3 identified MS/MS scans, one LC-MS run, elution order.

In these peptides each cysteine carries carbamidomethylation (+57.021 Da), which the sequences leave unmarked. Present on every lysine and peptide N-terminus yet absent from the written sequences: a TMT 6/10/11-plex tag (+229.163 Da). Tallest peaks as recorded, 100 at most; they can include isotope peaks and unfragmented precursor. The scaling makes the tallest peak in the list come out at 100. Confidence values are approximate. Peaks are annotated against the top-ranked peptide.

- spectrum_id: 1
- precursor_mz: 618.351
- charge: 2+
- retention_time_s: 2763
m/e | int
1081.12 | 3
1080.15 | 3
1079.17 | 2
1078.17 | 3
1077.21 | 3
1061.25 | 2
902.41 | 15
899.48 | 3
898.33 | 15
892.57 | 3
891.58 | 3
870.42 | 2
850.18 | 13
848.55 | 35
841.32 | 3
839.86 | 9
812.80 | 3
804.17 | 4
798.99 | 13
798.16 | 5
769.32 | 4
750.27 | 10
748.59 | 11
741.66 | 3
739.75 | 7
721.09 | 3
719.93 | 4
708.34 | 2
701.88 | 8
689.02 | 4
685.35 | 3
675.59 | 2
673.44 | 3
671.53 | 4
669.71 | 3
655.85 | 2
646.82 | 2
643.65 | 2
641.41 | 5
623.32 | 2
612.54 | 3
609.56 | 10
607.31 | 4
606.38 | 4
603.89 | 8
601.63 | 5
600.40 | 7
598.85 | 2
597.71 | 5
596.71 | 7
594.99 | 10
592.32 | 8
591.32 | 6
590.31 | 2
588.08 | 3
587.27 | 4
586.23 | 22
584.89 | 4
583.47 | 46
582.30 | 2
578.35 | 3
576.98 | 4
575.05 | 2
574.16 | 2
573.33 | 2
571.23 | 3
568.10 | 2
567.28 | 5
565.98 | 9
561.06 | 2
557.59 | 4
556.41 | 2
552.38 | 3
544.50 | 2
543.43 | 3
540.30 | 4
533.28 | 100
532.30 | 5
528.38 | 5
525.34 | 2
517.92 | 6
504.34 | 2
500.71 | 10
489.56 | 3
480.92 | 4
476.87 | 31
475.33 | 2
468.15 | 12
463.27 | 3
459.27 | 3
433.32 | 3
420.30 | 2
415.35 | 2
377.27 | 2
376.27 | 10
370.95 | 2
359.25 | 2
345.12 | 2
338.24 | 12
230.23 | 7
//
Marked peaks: y2 (338.24), y4 (594.99), y5 (708.34), b4 (641.41), b5 (769.32), b6 (898.33), b4-H2O (623.32), b6 M+1 (899.48)
Call: GQILQEYR (fairly high)
Mods: only the fixed ones
Matched intensity: 8%
Observed mass: 1234.687 Da
Order not shown by the fragments: G1-I3, Y7-R8

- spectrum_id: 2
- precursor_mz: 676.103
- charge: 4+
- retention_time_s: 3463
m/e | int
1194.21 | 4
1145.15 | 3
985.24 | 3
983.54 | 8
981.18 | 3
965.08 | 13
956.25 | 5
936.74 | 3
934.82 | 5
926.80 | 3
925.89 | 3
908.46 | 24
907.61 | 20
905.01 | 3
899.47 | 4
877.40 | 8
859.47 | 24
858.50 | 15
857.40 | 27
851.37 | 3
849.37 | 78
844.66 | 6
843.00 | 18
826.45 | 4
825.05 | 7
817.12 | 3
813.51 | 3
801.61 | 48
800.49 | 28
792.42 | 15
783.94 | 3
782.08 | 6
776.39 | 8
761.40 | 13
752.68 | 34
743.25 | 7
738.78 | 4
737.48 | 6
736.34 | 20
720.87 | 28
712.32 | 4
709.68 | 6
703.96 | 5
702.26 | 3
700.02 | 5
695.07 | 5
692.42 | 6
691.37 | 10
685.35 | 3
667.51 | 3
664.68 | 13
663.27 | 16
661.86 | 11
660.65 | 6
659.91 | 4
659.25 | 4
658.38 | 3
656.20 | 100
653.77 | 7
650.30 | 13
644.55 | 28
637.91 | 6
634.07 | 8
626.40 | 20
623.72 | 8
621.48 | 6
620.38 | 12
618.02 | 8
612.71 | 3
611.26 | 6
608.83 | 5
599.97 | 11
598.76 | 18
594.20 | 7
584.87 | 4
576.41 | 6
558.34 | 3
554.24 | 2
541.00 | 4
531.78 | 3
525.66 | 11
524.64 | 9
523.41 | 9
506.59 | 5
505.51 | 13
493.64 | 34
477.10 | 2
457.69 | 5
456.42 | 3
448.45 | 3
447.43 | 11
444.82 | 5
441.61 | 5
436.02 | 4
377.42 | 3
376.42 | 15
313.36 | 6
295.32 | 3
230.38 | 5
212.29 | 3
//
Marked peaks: y1 (376.42), y2 (447.43), y3 (576.41), y4 (736.34), y5 (851.37), b2 (456.42), b6(2+) (493.64), b12(2+) (983.54), b12(3+) (656.20), b14(3+) (752.68), y3-H2O (558.34), y11-H2O(2+) (907.61), b9-H2O(2+) or y9(2+) (801.61), y1 M+1 (377.42), y2 M+1 (448.45), y4 M+1 (737.48)
Call: LLREEDNKYCADCEAK (high)
Mods: only the fixed ones
Matched intensity: 30%
Observed mass: 2700.383 Da
Order not shown by the fragments: L1-L2, R3-D6, N7-A11

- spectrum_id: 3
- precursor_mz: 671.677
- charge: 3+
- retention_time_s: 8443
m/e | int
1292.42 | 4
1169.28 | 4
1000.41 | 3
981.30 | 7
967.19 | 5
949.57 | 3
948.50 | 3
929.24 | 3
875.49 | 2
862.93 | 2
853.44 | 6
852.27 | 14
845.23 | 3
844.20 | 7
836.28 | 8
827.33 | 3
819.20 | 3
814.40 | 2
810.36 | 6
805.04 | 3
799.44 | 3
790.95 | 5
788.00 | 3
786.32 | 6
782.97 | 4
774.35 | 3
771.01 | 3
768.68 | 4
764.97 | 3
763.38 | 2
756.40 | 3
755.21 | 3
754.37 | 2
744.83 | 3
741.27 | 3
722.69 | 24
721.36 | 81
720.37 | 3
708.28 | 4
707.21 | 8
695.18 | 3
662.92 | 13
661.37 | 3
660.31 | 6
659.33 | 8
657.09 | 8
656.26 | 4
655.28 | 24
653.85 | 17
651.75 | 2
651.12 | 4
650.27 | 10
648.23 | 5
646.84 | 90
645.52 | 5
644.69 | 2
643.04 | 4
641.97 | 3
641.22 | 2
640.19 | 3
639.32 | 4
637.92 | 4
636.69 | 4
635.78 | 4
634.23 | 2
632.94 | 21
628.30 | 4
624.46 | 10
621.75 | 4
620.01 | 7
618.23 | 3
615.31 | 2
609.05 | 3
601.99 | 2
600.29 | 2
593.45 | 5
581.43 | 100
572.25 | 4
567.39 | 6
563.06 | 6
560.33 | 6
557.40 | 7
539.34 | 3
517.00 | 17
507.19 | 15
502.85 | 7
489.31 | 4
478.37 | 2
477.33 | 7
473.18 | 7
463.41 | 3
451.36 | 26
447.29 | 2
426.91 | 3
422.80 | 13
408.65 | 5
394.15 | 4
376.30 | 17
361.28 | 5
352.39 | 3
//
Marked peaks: y1 (376.30), y2 (477.33), y3 (624.46), y4 (721.36), y5 (852.27), y9(2+) (653.85), b3 (560.33), b4 (707.21), b5(2+) (422.80), b6(2+) (451.36), b7(2+) (517.00), b8(2+) (581.43), b9 (1292.42), b9(2+) (646.84), y2 M+1 (478.37), b4 M+1 (708.28), y5 M+1 (853.44)
Call: MAQFHGMEMPFTK (high)
Mods: only the fixed ones
Matched intensity: 51%
Observed mass: 2012.009 Da
Order not shown by the fragments: M1-Q3

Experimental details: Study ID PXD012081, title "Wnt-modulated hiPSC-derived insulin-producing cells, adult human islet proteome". The sample is from Homo sapiens. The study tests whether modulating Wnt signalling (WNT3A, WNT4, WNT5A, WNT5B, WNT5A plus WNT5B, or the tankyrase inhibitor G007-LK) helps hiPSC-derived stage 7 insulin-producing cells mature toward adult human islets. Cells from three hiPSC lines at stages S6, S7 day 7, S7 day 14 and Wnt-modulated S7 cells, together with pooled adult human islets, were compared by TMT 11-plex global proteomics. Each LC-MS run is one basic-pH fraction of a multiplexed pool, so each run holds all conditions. Cells and islets lysed, FASP digestion, TMT 11-plex labelling, offline basic pH reversed-phase fractionation into 12 fractions; nanoLC (Accucore C18, 2.5 h gradient) on Orbitrap Fusion with multi-notch SPS-MS3 quantification. Sample conditions: run type: fraction series; material: hiPSC-derived pancreatic endocrine cells and adult pancreatic islets (mixed in TMT pool); extract: basic pH reversed-phase peptide fraction. The sample was digested using trypsin. Spectra from Orbitrap Fusion, fragmentation method CID. MS2 resolution: low (0.5 m/z tolerance).